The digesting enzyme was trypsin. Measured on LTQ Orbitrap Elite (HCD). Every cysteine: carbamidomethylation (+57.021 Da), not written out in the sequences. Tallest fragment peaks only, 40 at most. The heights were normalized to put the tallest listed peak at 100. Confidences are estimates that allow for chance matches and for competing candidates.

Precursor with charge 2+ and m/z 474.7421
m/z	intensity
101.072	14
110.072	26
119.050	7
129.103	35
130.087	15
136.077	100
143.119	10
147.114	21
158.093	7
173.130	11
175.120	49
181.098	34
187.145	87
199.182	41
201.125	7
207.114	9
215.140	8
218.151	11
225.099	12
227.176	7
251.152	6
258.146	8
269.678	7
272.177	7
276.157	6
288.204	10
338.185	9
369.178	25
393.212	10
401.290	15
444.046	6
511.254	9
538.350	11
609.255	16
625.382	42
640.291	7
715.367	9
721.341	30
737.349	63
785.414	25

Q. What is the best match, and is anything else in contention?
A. YCSHIIR
Probability correct: 0.99

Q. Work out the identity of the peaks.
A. y1 = 175.12, y2 = 288.20, y3 = 401.29, y4 = 538.35, y4++ = 269.68, y5 = 625.38, y6 = 785.41, y6++ = 393.21, y1-NH3 = 158.09, int. SHI = 338.19, imm H = 110.07, imm Y = 136.08